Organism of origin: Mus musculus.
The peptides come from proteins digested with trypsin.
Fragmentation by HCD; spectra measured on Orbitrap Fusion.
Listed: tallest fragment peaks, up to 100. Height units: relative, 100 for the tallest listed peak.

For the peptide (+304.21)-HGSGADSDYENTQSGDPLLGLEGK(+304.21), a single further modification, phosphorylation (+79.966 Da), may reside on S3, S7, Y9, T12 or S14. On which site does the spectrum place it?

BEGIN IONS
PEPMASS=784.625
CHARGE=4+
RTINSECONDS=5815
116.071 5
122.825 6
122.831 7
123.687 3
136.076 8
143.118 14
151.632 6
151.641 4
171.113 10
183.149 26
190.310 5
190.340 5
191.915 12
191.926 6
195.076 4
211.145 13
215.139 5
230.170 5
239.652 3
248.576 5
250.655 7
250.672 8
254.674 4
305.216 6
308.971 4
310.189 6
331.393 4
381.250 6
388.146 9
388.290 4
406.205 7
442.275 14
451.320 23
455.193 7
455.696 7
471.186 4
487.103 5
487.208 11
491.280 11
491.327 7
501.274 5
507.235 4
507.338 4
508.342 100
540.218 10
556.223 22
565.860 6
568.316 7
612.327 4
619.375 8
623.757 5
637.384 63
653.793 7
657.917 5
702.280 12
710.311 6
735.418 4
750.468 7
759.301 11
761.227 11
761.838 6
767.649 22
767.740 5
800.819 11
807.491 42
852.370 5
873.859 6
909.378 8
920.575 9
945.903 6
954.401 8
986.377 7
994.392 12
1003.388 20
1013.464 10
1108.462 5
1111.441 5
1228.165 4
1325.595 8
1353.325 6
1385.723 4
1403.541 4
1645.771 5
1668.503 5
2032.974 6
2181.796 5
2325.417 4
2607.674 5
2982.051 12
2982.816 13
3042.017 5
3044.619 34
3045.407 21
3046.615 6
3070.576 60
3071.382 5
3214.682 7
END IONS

With the modification at S3, the peptide reads (+304.21)-HGS(+79.97)GADSDYENTQSGDPLLGLEGK(+304.21). b_6++ at 455.193 and b_6+ at 909.378: consistent with S3, not with S7. With the modification on S3 there is a fit to b_6++ at 455.193, b_8++ at 556.223 and b_6+ at 909.378; with it on Y9 there is not. With the modification on S3 there is a fit to b_8++ at 556.223, b_10++ at 702.280 and b_11++ at 759.301; with it on T12 there is not.

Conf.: very strong
Peak identities:
ion	m/z
Imm-Y	136.076
LG-CO internal	143.118
LG internal	171.113
PL-CO internal	183.149
PL internal	211.145
y_2++	254.674
cleaved tag	305.216
y_3-H2O++	310.189
PLLG internal	381.250
QSGD internal	388.146
b_6-H3PO4++	406.205
b_1+	442.275
y_1+	451.320
b_6++	455.193
b_6++ 13C	455.696
b_8-H3PO4++	507.235
y_2+	508.342
b_8++	556.223
y_8++	565.860
b_3-H3PO4+	568.316
y_3-H2O+	619.375
y_3+	637.384
b_10++	702.280
b_11-H3PO4++	710.311
y_4+	750.468
b_11++	759.301
b_12-H2O++	800.819
y_5+	807.491
b_13++	873.859
b_6+	909.378
y_6+	920.575
b_16-H3PO4++	954.401
b_16-H2O++	994.392
b_16++	1003.388
b_8-H3PO4+	1013.464
b_18++	1108.462
b_8+	1111.441
b_10+	1403.541